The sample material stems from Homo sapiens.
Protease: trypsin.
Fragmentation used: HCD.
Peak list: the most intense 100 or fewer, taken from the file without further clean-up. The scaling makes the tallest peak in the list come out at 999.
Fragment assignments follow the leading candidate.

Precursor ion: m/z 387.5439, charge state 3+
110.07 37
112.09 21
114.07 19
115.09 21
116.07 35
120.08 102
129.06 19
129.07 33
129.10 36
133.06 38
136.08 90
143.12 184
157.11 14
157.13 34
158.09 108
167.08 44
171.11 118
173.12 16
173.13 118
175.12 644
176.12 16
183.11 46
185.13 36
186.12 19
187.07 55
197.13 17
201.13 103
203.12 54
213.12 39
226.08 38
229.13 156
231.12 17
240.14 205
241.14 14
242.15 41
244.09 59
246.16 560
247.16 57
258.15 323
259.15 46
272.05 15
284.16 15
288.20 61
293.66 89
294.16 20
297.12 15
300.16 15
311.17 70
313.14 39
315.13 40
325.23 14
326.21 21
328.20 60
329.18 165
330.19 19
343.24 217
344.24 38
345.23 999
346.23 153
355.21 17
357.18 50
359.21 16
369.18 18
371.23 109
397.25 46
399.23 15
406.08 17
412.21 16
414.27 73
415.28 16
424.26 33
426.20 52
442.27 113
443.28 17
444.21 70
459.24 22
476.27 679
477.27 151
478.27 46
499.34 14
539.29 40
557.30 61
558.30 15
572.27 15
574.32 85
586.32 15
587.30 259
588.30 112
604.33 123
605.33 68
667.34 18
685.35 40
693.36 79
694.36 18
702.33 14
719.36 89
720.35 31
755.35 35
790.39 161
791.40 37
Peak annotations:
345.23	y3
476.27	y4
175.12	y1
246.16	y2
258.15	b3
587.30	y5-NH3
343.24	a4
240.14	b3-H2O
143.12	int. GL-CO
329.18	int. SGLA
790.39	y7
229.13	y2-NH3
346.23	y3 iso1
477.27	y4 iso1
604.33	y5
173.13	a2
171.11	int. GL
442.27	b5
588.30	y5-NH3 iso1
371.23	b4
158.09	y1-NH3
201.13	b2
719.36	y6
414.27	a5
605.33	y5 iso1
557.30	b6
328.20	y3-NH3
244.09	int. DQ
247.16	y2 iso1
187.07	int. AD
203.12	int. MV-CO
357.18	int. GLAD
183.11	b2-H2O
259.15	b3 iso1
242.15	int. GLA
315.13	int. ADQ
539.29	b6-H2O
685.35	b7
344.24	a4 iso1
791.40	y7 iso1
185.13	int. LA
157.13	int. LA-CO
424.26	b5-H2O
459.24	y4-NH3
112.09	immonium R-NH3
330.19	int. SGLA iso1
667.34	b7-H2O
231.12	int. MV
176.12	y1 iso1
173.12	y3^2+
415.28	a5 iso1
558.30	b6 iso1
300.16	int. LAD
241.14	b3-H2O iso1
702.33	y6-NH3
157.11	y1-H2O
Sequences that fit: {"LSGLADQMVAR": 0.99}
Chemical formula: C48H85N15O16S; Monoisotopic mass: 1159.6019 Da; Bond coverage: 9 of 10; Source protein: CD2 antigen cytoplasmic tail-binding protein 2 (CD2BP2, O95400); Position in protein: 202-212